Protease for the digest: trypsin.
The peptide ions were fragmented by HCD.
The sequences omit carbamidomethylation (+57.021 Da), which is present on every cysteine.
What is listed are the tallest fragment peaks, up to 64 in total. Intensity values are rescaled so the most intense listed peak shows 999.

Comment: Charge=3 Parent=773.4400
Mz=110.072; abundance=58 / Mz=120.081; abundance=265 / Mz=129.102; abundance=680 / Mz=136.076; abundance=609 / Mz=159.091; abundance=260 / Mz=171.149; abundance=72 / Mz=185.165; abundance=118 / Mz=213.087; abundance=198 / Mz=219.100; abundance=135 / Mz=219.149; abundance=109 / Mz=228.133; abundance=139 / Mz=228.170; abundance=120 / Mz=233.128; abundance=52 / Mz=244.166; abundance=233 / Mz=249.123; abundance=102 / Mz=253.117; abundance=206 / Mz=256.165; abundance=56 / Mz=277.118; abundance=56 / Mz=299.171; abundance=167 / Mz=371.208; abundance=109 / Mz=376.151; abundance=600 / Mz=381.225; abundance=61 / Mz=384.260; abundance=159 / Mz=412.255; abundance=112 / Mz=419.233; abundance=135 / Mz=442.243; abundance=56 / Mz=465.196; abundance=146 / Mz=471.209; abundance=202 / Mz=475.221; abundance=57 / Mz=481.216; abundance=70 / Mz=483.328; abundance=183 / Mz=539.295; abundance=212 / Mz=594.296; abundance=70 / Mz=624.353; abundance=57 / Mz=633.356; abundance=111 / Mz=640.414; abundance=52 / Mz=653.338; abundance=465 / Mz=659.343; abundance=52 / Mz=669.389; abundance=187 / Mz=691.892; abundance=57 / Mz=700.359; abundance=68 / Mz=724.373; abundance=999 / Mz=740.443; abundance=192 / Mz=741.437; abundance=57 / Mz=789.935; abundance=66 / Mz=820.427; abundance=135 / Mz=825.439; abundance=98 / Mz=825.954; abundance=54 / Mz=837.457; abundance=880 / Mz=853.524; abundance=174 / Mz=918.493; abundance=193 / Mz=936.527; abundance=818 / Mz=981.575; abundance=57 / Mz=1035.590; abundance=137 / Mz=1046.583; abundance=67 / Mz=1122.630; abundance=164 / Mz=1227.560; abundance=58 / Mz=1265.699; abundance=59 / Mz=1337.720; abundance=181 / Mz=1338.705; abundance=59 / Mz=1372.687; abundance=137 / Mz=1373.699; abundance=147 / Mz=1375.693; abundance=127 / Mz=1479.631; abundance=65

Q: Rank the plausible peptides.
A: VKAALWALQGGTSVVIANGTHPK (confident)

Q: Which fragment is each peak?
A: 724.373: y7 | 837.457: y8 | 936.527: y9 | 129.102: y1-H2O | 653.338: y6 | 159.091: W immonium | 244.166: y2 | 539.295: y5 | 918.493: y18²⁺ | 740.443: b7 | 483.328: b5 | 1337.720: y14 | 853.524: b8 | 299.171: LQG internal | 1122.630: y11 | 384.260: KAAL internal | 1035.590: y10 | 820.427: y8-NH3 | 419.233: y8²⁺ | 228.170: b2 | 633.356: b13-H2O²⁺ | 371.208: ALW internal | 789.935: y16²⁺ | 381.225: y3 | 1265.699: b13-H2O | 110.072: H immonium | 741.437: b15²⁺ | 981.575: b9 | 691.892: b14²⁺ | 442.243: AALW internal | 256.165: AAL internal | 233.128: y4-NH3²⁺